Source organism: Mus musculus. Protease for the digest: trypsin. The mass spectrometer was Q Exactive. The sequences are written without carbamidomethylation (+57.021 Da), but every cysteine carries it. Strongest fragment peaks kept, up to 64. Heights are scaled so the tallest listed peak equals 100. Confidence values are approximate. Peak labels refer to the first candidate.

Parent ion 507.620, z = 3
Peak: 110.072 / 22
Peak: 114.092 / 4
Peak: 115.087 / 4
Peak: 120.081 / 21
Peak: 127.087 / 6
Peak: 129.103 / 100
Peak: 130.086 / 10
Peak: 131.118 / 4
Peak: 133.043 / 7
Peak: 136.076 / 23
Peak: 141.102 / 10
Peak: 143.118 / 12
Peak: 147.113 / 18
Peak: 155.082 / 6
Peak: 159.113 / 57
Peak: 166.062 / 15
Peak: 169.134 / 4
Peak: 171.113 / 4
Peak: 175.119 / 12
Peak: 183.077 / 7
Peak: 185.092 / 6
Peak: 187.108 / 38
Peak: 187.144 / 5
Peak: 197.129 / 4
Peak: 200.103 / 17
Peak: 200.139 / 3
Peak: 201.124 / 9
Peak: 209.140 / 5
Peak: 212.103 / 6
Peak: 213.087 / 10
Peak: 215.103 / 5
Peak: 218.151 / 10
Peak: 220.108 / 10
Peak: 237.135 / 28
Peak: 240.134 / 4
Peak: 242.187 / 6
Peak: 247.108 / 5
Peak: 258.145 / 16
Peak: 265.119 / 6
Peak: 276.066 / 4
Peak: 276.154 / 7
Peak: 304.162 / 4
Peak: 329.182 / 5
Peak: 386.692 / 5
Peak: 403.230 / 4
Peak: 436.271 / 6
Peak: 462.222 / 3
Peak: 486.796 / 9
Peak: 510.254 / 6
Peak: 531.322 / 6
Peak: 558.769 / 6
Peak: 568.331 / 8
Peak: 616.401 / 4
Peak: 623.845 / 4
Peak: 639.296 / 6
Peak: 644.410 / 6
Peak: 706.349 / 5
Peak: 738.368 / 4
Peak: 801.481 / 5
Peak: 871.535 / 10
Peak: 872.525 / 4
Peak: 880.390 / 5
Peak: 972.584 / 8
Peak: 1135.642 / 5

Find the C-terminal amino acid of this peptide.
Arginine, symbol R.

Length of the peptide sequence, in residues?
Residues: 14.

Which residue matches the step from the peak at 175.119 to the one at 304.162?
The spacing comes out at 129.043. That corresponds to glutamate (E), residue mass 129.043.

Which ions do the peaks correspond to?
175.119 y1 +R | 304.162 y2 +E | 403.230 y3 +V | 531.322 y4 +K | 644.410 y5 +I | 871.535 y8 +GGI | 436.271 y8 2+ | 972.584 y9 +T | 486.796 y9 2+ | 1135.642 y10 +Y | 568.331 y10 2+ | 187.108 b2 +SV | 258.145 b3 +A | 623.845 y11-NH3 2+ | 240.134 b3-H2O | 159.113 a2 | 329.182 internal TGGI | 136.076 imm(Y)

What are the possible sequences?
SVAQYTGGIIKVER, 0.99

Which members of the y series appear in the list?
y1, y2, y3, y4, y5, y8, y9 and y10.

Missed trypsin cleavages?
The sequence shows 1: after K11.

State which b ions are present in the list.
b2 and b3.

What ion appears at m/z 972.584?
What appears at m/z 972.584 is y9, namely the last 9 residues (TGGIIKVER), charge 1+.